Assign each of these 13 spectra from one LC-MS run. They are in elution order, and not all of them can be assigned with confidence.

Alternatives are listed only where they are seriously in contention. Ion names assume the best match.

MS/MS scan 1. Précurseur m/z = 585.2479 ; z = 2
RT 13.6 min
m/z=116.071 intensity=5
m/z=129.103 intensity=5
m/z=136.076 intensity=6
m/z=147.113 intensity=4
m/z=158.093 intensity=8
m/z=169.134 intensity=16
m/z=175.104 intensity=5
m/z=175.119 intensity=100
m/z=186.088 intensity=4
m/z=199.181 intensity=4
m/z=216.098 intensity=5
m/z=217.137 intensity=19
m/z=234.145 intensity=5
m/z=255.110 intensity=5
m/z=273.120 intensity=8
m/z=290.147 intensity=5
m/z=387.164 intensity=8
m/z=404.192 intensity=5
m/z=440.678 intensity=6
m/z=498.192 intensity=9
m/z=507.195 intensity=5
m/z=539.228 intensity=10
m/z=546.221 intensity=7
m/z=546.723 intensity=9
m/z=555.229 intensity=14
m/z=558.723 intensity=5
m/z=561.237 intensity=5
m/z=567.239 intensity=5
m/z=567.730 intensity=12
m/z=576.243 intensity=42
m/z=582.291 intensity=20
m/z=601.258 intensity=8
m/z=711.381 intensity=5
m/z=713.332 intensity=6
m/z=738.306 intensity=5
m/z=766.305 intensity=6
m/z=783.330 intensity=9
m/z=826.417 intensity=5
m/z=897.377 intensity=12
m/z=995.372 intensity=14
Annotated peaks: no ion series assigned
Peptide call: unknown
Observed mass: 1168.481 Da

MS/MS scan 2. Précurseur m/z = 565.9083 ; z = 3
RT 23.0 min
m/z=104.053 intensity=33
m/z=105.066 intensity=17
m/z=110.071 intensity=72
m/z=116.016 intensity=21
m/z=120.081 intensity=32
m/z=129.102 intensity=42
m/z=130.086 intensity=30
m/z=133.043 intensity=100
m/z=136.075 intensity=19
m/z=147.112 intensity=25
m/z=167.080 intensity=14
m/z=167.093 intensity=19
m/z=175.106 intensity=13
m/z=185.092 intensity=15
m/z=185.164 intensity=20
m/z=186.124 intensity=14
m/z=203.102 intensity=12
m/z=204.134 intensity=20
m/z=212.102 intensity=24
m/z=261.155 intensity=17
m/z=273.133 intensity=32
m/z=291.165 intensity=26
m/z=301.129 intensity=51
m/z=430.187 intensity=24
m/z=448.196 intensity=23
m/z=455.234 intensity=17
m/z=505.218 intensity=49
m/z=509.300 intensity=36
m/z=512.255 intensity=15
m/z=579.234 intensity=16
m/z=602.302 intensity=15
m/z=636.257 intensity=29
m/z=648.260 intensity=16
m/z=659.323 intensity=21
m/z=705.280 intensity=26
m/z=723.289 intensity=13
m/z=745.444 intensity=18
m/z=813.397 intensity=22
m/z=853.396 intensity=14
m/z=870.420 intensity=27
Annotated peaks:
| m/z | ion |
|---|---|
| 147.112 | y1 +K |
| 204.134 | y2 +G |
| 261.155 | y3 +G |
| 455.234 | y4 +H[Carbamidomethyl] |
| 512.255 | y5 +G |
| 659.323 | y6 +F |
| 870.420 | y8 +PN |
| 301.129 | b2 +HY |
| 448.196 | b3 +F |
| 579.234 | b4 +M |
| 129.102 | y1-H2O |
| 130.086 | y1-NH3 |
| 186.124 | y2-H2O |
| 853.396 | y8-NH3 |
| 430.187 | b3-H2O |
| 648.260 | b5-H2O |
| 273.133 | a2 |
| 212.102 | internal PN |
| 104.053 | imm M |
| 110.071 | imm H |
| 120.081 | imm F |
| 133.043 | imm C(cam) |
| 136.075 | imm Y |
Peptide call: HYFMSC[Carbamidomethyl]PNFGH[Carbamidomethyl]GGK - likely
Observed mass: 1694.703 Da

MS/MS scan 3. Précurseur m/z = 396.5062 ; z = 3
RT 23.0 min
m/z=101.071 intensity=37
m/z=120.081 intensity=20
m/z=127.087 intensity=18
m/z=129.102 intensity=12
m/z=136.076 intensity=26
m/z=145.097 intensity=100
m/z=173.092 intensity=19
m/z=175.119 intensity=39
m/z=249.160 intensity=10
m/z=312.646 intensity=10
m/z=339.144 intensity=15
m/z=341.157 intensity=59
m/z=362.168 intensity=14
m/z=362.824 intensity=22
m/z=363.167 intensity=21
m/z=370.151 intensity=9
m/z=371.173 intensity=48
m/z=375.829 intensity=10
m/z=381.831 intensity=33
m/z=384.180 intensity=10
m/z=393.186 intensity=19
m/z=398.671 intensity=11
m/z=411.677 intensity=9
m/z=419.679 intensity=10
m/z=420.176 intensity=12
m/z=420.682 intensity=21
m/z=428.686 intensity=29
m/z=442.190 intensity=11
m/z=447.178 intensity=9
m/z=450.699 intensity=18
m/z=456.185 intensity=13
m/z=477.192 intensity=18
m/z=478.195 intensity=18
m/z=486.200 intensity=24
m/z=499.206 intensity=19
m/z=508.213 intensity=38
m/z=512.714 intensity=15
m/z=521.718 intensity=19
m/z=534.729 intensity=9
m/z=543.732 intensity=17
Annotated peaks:
| m/z | ion |
|---|---|
| 175.119 | y1 +R |
| 450.699 | y7^2+ |
| 508.213 | y8^2+ +D |
| 339.144 | y8^3+ |
| 543.732 | y9^2+ +A |
| 362.824 | y9^3+ |
| 173.092 | b2 +TA |
| 442.190 | y7-NH3^2+ |
| 499.206 | y8-H2O^2+ |
| 534.729 | y9-H2O^2+ |
| 145.097 | a2 |
| 101.071 | imm Q |
Peptide call: TADDTVQMIR and a calcium ion in place of two protons (+37.947 Da), position not fixed by the fragments - unlikely
Observed mass: 1186.497 Da

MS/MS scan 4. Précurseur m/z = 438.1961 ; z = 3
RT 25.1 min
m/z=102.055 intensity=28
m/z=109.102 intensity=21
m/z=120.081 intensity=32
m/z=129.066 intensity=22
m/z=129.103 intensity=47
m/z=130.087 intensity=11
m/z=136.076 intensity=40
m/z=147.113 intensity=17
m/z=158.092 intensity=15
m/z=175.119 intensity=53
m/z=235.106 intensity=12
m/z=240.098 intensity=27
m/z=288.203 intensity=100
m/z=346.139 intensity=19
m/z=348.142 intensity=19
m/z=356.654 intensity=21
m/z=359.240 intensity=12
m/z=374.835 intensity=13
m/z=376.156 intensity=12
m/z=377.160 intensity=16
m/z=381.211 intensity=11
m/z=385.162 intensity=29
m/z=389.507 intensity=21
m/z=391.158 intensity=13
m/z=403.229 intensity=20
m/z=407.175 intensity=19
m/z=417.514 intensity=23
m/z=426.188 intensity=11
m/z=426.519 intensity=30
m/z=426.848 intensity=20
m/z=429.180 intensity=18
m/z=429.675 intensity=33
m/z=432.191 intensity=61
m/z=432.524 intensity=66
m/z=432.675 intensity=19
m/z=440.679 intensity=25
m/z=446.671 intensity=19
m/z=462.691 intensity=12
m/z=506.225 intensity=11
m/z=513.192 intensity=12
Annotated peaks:
| m/z | ion |
|---|---|
| 175.119 | y1 +R |
| 288.203 | y2 +L |
| 403.229 | y3 +D |
| 407.175 | y7^2+ |
| 158.092 | y1-NH3 |
| 462.691 | y8-H2O^2+ |
| 240.098 | b2-H2O |
| 102.055 | a1 |
| 432.191 | p-H2O^3+ |
| 432.524 | p-NH3^3+ |
Peptide call: EQLEATAEDLR with a potassium ion in place of a proton (+37.956 Da); the site is not settled - unlikely
Observed mass: 1311.566 Da

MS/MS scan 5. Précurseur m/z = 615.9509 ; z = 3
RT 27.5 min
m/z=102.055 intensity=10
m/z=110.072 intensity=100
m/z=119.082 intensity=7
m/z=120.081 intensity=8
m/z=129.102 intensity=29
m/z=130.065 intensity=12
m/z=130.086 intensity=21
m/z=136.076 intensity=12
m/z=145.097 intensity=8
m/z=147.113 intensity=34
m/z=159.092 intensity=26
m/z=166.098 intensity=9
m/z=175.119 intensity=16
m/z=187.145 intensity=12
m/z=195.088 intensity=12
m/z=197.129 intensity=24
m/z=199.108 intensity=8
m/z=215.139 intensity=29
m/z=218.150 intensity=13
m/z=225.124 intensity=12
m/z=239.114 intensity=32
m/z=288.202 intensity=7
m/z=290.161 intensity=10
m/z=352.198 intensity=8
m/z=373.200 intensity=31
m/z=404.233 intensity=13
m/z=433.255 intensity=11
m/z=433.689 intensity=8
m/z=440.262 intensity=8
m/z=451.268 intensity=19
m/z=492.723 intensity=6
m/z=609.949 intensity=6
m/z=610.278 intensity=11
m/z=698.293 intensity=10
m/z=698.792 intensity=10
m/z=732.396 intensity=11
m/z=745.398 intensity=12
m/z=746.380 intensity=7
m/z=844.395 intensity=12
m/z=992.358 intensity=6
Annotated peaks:
| m/z | ion |
|---|---|
| 147.113 | y1 +K |
| 218.150 | y2 +A |
| 404.233 | y3 +W |
| 844.395 | y8 |
| 698.293 | y13^2+ |
| 239.114 | b2 +HT |
| 352.198 | b3 +I |
| 451.268 | b4 +V |
| 129.102 | y1-H2O |
| 130.086 | y1-NH3 |
| 433.255 | b4-H2O |
| 746.380 | b7-H2O |
| 492.723 | b9-H2O^2+ |
| 609.949 | p-H2O^3+ |
| 610.278 | p-NH3^3+ |
| 187.145 | internal TI-CO |
| 197.129 | internal VP |
| 215.139 | internal TI |
| 102.055 | imm E |
| 110.072 | imm H |
| 159.092 | imm W |
| 698.792 | y13^2+ iso1 |
Peptide call: HTIVPESTDGNGPDWAK + a sodium ion in place of a proton (+21.982 Da) (site open) - possible
Observed mass: 1844.831 Da

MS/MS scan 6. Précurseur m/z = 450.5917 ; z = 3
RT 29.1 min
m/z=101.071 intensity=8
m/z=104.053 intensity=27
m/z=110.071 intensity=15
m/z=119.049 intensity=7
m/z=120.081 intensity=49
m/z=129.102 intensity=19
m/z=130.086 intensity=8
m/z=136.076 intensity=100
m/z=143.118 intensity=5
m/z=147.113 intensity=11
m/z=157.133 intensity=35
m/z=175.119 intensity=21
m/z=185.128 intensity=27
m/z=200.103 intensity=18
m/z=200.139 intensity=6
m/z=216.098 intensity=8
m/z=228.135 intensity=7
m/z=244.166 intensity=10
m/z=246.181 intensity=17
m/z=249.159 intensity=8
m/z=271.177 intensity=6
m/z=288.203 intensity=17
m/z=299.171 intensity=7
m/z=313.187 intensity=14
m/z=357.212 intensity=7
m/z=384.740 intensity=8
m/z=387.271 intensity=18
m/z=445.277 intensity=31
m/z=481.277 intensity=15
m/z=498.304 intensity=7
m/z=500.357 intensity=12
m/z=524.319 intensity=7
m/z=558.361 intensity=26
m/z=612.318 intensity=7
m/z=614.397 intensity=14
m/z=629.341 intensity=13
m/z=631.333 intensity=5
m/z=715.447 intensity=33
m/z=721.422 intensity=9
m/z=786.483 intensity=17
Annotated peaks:
| m/z | ion |
|---|---|
| 147.113 | y1 +K |
| 246.181 | y2 +V |
| 445.277 | y4 +AQ |
| 558.361 | y5 +I |
| 721.422 | y6 +Y |
| 200.139 | b2 +KA |
| 271.177 | b3 +A |
| 498.304 | b5 +LN |
| 629.341 | b6 +M |
| 129.102 | y1-H2O |
| 130.086 | y1-NH3 |
| 357.212 | y3-NH3 |
| 481.277 | b5-NH3 |
| 612.318 | b6-NH3 |
| 157.133 | internal AL-CO |
| 185.128 | internal AL |
| 200.103 | internal AQ |
| 228.135 | internal LN |
| 299.171 | internal ALN |
| 313.187 | internal IAQ |
| 101.071 | imm Q |
| 104.053 | imm M |
| 136.076 | imm Y |
Peptide call: KAALNMYIAQVK - confident
Theoretical neutral mass: 1348.7537 Da
Mass error: -0.3 ppm
Matched intensity: 62%
Cleavages seen: 8 of 11
Observed mass: 1348.753 Da

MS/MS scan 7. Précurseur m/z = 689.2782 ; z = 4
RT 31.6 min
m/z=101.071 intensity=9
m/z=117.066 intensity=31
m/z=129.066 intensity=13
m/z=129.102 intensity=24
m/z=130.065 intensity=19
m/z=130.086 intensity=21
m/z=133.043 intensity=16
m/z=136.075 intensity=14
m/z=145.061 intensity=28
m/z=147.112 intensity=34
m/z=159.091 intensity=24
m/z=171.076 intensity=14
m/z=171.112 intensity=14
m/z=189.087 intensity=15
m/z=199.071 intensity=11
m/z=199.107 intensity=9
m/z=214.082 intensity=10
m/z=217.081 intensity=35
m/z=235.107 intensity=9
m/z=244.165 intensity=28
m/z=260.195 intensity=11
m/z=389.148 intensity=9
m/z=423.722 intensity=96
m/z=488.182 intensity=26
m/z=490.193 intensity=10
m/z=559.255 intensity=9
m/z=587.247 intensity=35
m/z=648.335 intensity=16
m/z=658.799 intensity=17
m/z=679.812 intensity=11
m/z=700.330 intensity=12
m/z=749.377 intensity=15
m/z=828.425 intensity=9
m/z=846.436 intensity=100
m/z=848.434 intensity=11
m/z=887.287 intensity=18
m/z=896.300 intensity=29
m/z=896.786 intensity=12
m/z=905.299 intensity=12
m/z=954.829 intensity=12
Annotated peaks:
| m/z | ion |
|---|---|
| 147.112 | y1 +K |
| 260.195 | y2 +I |
| 648.335 | y5 +C[Carbamidomethyl]EV |
| 749.377 | y6 +T |
| 846.436 | y7 +P |
| 423.722 | y7^2+ |
| 145.061 | b2 +GS |
| 905.299 | b16^2+ |
| 954.829 | b17^2+ +V |
| 129.102 | y1-H2O |
| 130.086 | y1-NH3 |
| 828.425 | y7-H2O |
| 214.082 | b3-H2O |
| 896.300 | b16-H2O^2+ |
| 896.786 | b16-NH3^2+ |
| 117.066 | a2 |
| 171.076 | internal ST-H2O |
| 171.112 | internal PT-CO |
| 189.087 | internal ST |
| 199.107 | internal PT |
| 389.148 | internal C[Carbamidomethyl]EV |
| 488.182 | internal PTC[Carbamidomethyl]E |
| 490.193 | internal EWSS |
| 587.247 | internal PTC[Carbamidomethyl]EV |
| 700.330 | internal PTC[Carbamidomethyl]EVI |
| 133.043 | imm C(cam) |
| 159.091 | imm W |
Peptide call: GSSEMDC[Carbamidomethyl]NDKGEWSSTVPTC[Carbamidomethyl]EVIK with a calcium ion in place of two protons (+37.947 Da); the site is not settled - possible
Observed mass: 2753.084 Da

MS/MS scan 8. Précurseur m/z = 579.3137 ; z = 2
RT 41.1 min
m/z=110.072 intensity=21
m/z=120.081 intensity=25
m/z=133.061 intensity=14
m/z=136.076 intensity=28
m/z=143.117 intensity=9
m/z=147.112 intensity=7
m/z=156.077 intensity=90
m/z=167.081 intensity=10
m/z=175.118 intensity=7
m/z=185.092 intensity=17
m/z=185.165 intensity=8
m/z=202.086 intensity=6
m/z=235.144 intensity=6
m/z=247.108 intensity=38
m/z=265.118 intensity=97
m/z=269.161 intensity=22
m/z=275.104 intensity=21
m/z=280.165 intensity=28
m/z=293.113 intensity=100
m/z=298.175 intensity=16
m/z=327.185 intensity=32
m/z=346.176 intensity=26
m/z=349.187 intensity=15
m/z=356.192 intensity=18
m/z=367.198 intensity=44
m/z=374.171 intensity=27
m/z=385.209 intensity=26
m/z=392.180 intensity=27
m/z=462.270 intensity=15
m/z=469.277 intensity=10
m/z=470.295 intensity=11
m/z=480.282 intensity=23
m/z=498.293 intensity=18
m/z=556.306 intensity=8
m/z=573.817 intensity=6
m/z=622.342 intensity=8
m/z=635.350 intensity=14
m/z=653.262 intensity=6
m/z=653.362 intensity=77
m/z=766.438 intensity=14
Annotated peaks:
| m/z | ion |
|---|---|
| 156.077 | y1 +H |
| 269.161 | y2 +I |
| 356.192 | y3 +S |
| 469.277 | y4 +L |
| 556.306 | y5 +S |
| 653.362 | y6 +P |
| 327.185 | y6^2+ |
| 766.438 | y7 +L |
| 293.113 | b2 +EY |
| 392.180 | b3 +V |
| 635.350 | y6-H2O |
| 275.104 | b2-H2O |
| 374.171 | b3-H2O |
| 265.118 | a2 |
| 167.081 | internal PS-H2O |
| 185.092 | internal PS |
| 280.165 | internal LPS-H2O |
| 298.175 | internal LPS |
| 385.209 | internal PSLS |
| 498.293 | internal PSLSI |
| 110.072 | imm H |
| 136.076 | imm Y |
Peptide call: EYVLPSLSIH - confident
Theoretical neutral mass: 1156.6128 Da
Mass error: +0.0 ppm
Matched intensity: 73%
Cleavages seen: 8 of 9
Observed mass: 1156.613 Da

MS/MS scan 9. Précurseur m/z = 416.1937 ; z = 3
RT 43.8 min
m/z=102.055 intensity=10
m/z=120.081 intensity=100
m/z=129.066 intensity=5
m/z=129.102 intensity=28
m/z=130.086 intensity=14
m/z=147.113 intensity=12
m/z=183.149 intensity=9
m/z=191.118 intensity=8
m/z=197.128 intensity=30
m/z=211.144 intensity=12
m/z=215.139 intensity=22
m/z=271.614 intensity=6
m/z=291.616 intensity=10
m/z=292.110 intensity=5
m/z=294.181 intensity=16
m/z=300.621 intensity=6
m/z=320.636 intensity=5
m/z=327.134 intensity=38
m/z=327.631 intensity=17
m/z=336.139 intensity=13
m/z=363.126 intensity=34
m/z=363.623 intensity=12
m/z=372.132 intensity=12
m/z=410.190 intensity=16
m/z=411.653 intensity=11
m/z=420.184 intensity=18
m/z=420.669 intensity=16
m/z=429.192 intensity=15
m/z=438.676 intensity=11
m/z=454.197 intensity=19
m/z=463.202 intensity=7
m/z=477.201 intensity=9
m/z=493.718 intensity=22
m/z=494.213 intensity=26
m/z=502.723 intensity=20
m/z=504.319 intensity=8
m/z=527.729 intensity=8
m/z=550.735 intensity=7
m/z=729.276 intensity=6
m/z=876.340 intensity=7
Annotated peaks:
| m/z | ion |
|---|---|
| 147.113 | y1 +K |
| 294.181 | y2 +F |
| 504.319 | y4 +PL |
| 429.192 | y7^2+ +AED[Cation:Ca] |
| 502.723 | y8^2+ +F |
| 129.102 | y1-H2O |
| 130.086 | y1-NH3 |
| 320.636 | y5-NH3^2+ |
| 420.184 | y7-H2O^2+ |
| 493.718 | y8-H2O^2+ |
| 494.213 | y8-NH3^2+ |
| 102.055 | a1 |
| 215.139 | a2 |
| 410.190 | p-H2O^3+ |
| 183.149 | internal PL-CO |
| 211.144 | internal PL |
| 120.081 | imm F |
Peptide call: ELFAEDPLFK and a calcium ion in place of two protons (+37.947 Da), position not fixed by the fragments - probable
Observed mass: 1245.559 Da

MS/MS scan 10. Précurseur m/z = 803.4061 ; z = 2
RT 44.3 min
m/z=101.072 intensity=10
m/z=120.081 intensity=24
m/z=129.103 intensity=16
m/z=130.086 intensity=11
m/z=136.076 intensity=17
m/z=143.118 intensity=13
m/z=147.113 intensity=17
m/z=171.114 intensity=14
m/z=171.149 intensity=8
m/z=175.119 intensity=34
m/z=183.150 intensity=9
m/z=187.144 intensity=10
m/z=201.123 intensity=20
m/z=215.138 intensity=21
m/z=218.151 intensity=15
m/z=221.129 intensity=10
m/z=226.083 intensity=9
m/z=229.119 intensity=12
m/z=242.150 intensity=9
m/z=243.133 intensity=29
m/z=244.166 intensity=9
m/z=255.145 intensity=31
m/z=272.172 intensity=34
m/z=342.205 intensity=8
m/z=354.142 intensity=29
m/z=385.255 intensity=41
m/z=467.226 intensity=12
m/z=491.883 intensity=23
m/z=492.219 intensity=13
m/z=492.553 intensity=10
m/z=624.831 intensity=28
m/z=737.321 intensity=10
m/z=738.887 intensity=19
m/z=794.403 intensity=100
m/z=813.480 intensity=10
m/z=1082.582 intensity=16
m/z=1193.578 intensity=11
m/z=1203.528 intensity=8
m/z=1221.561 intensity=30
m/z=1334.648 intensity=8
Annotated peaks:
| m/z | ion |
|---|---|
| 175.119 | y1 +R |
| 272.172 | y2 +P |
| 385.255 | y3 +I |
| 813.480 | y7 |
| 624.831 | y11^2+ |
| 738.887 | y13^2+ +VE |
| 229.119 | b2 +EV |
| 1221.561 | b11 |
| 1334.648 | b12 +I |
| 255.145 | y2-NH3 |
| 201.123 | a2 |
| 794.403 | p-H2O^2+ |
| 143.118 | internal AV-CO |
| 171.114 | internal AV |
| 215.138 | internal EI-CO |
| 243.133 | internal EI |
Peptide call: EVENAVEVISEIPR with a sodium ion in place of a proton (+21.982 Da); the site is not settled - probable
Observed mass: 1604.798 Da

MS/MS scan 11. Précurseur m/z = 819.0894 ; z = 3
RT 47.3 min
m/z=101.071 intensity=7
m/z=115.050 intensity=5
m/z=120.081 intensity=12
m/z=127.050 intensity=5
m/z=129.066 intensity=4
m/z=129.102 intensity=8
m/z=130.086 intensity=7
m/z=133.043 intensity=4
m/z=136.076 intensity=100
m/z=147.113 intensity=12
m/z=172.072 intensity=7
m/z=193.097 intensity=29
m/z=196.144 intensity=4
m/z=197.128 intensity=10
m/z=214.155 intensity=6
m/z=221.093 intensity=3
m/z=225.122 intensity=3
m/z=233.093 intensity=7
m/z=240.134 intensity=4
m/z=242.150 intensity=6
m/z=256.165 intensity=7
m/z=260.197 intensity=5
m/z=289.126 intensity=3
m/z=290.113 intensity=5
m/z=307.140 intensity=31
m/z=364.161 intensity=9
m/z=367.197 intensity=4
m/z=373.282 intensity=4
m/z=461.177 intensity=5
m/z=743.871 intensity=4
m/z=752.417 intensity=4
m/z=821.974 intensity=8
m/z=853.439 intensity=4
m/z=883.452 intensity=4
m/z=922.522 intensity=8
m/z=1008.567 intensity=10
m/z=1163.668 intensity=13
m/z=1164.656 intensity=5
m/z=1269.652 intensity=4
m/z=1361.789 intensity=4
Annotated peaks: no ion series assigned
Peptide call: unidentified
Observed mass: 2454.246 Da

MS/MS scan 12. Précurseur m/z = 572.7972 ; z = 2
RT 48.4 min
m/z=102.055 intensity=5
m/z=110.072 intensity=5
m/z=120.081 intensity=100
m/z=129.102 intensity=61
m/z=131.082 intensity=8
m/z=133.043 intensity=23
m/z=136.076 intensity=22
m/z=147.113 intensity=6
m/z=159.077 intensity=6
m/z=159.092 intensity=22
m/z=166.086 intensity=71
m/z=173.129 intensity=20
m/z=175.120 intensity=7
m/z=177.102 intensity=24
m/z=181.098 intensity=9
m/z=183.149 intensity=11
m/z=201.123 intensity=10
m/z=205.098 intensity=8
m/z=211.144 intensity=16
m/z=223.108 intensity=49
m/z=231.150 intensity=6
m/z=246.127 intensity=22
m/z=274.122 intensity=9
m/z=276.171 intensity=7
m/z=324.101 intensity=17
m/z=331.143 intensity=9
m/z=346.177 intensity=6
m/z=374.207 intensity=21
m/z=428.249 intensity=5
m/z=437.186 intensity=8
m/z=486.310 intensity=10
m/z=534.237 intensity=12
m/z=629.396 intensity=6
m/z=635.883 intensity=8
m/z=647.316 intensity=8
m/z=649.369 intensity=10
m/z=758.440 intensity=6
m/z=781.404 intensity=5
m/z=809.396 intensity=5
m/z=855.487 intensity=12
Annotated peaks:
| m/z | ion |
|---|---|
| 166.086 | y1 +F |
| 223.108 | y2 +G |
| 276.171 | b2 +KF |
| 486.310 | b4 +PL |
| 649.369 | b5 +Y |
| 809.396 | b6 +C[Carbamidomethyl] |
| 205.098 | y2-H2O |
| 781.404 | a6 |
| 183.149 | internal PL-CO |
| 211.144 | internal PL |
| 246.127 | internal C[Carbamidomethyl]L-CO |
| 274.122 | internal C[Carbamidomethyl]L |
| 324.101 | internal YC[Carbamidomethyl] |
| 331.143 | internal C[Carbamidomethyl]LG |
| 374.207 | internal PLY |
| 437.186 | internal LYC[Carbamidomethyl] |
| 534.237 | internal PLYC[Carbamidomethyl] |
| 120.081 | imm F |
| 133.043 | imm C(cam) |
| 136.076 | imm Y |
Peptide call: KFPLYC[Carbamidomethyl]LGF - confident
Theoretical neutral mass: 1143.5787 Da
Mass error: +1.0 ppm
Matched intensity: 64%
Cleavages seen: 6 of 8
Observed mass: 1143.580 Da

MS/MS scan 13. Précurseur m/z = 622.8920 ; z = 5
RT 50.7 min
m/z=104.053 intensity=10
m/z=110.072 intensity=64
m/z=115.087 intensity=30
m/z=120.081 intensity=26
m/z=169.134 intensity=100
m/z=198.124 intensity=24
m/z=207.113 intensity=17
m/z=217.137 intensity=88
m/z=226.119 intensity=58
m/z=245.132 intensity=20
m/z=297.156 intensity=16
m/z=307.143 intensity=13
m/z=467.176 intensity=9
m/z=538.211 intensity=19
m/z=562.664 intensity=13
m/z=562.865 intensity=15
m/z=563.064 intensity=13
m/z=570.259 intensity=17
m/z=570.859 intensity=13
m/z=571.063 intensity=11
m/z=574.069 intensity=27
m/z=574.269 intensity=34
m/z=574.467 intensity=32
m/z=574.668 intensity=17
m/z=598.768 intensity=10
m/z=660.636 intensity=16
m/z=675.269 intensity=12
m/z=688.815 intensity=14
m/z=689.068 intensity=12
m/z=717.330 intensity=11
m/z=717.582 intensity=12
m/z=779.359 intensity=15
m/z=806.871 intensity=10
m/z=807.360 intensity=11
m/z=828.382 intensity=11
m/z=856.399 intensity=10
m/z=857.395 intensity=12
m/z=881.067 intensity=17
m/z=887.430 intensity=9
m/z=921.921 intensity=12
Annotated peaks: no ion series assigned
Peptide call: no reliable match
Observed mass: 3109.424 Da

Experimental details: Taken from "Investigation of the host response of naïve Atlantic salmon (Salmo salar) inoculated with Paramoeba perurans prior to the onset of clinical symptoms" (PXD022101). organism=Salmo salar. Proteolytic enzyme: trypsin. Instrument: Q Exactive; fragmentation: HCD.